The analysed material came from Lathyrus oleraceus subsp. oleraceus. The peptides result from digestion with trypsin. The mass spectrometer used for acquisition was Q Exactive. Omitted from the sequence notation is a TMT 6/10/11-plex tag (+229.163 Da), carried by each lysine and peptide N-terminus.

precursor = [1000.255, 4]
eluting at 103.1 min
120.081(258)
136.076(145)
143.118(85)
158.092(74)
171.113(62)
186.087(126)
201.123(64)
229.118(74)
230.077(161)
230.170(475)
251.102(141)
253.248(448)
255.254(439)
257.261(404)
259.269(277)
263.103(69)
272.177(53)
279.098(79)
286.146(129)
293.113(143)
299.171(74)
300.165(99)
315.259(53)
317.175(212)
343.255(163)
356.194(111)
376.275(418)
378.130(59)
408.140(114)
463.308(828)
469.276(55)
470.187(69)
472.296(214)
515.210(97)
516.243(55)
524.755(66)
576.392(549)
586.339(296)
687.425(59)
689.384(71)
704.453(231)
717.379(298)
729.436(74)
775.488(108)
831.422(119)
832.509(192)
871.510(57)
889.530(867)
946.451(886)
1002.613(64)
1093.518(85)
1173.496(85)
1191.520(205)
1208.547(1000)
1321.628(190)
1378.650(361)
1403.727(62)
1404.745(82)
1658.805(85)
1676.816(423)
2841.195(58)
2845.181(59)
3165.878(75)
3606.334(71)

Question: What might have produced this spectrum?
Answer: LENMNDFDLGLNALDYEVWLGDDNIGGAQLSK (99%)

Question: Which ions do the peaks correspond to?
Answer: {"y1": 376.275, "y2": 463.308, "y3": 576.392, "y4": 704.453, "y5": 775.488, "y6": 832.509, "y7": 889.530, "y8": 1002.613, "y12": 1403.727, "b1": 343.255, "b2": 472.296, "b3": 586.339, "b4": 717.379, "b5": 831.422, "b6": 946.451, "b7": 1093.518, "b8": 1208.547, "b9": 1321.628, "b10": 1378.650, "b13": 1676.816, "y4-NH3": 687.425, "b8-NH3": 1191.520, "b13-H2O": 1658.805, "a1": 315.259, "a4": 689.384, "internal-LG-CO": 143.118, "internal-NA-CO": 158.092, "internal-LG": 171.113, "internal-NA": 186.087, "internal-LS": 201.123, "internal-DL": 229.118, "internal-ND": 230.077, "internal-DY-CO": 251.102, "internal-DF": 263.103, "internal-DY": 279.098, "internal-YE": 293.113, "internal-LNA": 299.171, "internal-GLNA": 356.194, "internal-DFD": 378.130, "internal-DYE": 408.140, "immonium F": 120.081, "immonium Y": 136.076, "tag ion": 230.170}

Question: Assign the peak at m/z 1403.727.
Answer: Assignment for m/z 1403.727: y12, i.e. the last 12 residues (GDDNIGGAQLSK), charge 1+.

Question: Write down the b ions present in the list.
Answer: b1, b2, b3, b4, b5, b6, b7, b8, b9, b10 and b13.